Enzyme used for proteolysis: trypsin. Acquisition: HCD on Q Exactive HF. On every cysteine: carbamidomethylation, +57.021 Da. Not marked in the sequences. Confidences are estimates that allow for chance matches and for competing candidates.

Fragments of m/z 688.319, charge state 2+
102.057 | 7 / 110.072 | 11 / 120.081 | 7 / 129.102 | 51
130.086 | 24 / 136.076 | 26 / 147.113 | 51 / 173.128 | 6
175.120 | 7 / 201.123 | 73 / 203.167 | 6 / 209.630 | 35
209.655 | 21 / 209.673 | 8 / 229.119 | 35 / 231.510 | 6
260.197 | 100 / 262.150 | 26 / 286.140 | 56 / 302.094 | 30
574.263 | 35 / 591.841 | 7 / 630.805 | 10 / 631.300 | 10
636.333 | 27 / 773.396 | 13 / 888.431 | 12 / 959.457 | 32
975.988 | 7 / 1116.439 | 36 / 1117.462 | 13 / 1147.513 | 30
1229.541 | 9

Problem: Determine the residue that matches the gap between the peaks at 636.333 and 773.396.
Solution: A residue mass of 137.059, that of histidine (H), matches the observed gap of 137.063.

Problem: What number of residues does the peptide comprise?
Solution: 13 residues long.

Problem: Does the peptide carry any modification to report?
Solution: No modification to report.

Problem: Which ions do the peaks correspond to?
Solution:
  147.113 y1
  260.197 y2
  636.333 y6
  773.396 y7
  888.431 y8
  959.457 y9
  1147.513 y11
  574.263 y11(2+)
  630.805 y12(2+)
  229.119 b2
  286.140 b3
  1116.439 b11
  129.102 y1-18
  130.086 y1-17
  201.123 a2
  110.072 Imm-H
  120.081 Imm-F

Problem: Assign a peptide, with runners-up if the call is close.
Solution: DLGMADHGGFDLK
Certainty: firm, 99%
Alternatives: none close

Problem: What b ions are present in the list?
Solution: b2, b3 and b11.

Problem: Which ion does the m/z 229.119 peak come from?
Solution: m/z 229.119 corresponds to b2, i.e. the first 2 residues (DL), charge 1+.

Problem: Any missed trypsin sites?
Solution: No.

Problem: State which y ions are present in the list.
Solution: y1, y2, y6, y7, y8, y9, y11 and y12.